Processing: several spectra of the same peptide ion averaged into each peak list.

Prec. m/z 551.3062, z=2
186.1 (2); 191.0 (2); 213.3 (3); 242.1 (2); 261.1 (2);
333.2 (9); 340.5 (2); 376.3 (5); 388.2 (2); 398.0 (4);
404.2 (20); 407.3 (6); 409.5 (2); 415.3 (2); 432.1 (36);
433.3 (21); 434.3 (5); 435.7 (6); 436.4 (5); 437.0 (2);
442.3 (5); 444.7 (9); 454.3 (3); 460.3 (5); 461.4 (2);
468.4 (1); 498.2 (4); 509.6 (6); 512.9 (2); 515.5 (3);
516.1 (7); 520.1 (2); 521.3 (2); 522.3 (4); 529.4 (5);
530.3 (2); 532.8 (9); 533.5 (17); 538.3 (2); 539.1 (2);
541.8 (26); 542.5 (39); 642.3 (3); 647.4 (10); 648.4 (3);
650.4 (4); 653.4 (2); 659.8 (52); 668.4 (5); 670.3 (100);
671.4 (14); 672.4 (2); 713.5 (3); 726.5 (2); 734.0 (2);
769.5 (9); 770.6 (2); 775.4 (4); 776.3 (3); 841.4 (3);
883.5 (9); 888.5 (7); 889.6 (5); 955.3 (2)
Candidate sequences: {"AFNVPIAQNK": "firm, 99%"}
Mods: none
Calculated monoisotopic mass: 1100.5978 Da
Backbone bonds with an ion: 7 of 9
Protein match: Paired amphipathic helix protein pst1 (pst1, Q09750)
Position in protein: 501-510
Organism: Schizosaccharomyces pombe
Order taken from the database: A1-F2, N9-K10
What each peak is:
186.1 (2) = none; 191.0 (2) = none; 213.3 (3) = none; 242.1 (2) = none; 261.1 (2) = none;
333.2 (9) = b3; 340.5 (2) = none; 376.3 (5) = none; 388.2 (2) = none; 398.0 (4) = none;
404.2 (20) = a4; 407.3 (6) = none; 409.5 (2) = none; 415.3 (2) = none; 432.1 (36) = b4;
433.3 (21) = none; 434.3 (5) = none; 435.7 (6) = none; 436.4 (5) = none; 437.0 (2) = none;
442.3 (5) = none; 444.7 (9) = none; 454.3 (3) = none; 460.3 (5) = y4; 461.4 (2) = y4 13C;
468.4 (1) = none; 498.2 (4) = none; 509.6 (6) = none; 512.9 (2) = none; 515.5 (3) = none;
516.1 (7) = none; 520.1 (2) = none; 521.3 (2) = none; 522.3 (4) = none; 529.4 (5) = b5;
530.3 (2) = b5 13C; 532.8 (9) = none; 533.5 (17) = none; 538.3 (2) = none; 539.1 (2) = none;
541.8 (26) = none; 542.5 (39) = precursor-H2O++; 642.3 (3) = b6; 647.4 (10) = none; 648.4 (3) = none;
650.4 (4) = none; 653.4 (2) = none; 659.8 (52) = none; 668.4 (5) = none; 670.3 (100) = y6;
671.4 (14) = y6 13C; 672.4 (2) = none; 713.5 (3) = b7; 726.5 (2) = none; 734.0 (2) = none;
769.5 (9) = y7; 770.6 (2) = y7 13C; 775.4 (4) = none; 776.3 (3) = none; 841.4 (3) = b8;
883.5 (9) = y8; 888.5 (7) = none; 889.6 (5) = none; 955.3 (2) = none

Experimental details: The sample analysed here came from Schizosaccharomyces pombe. The fragmentation method was CID. Low-resolution MS/MS; allow 0.5 m/z on fragment masses.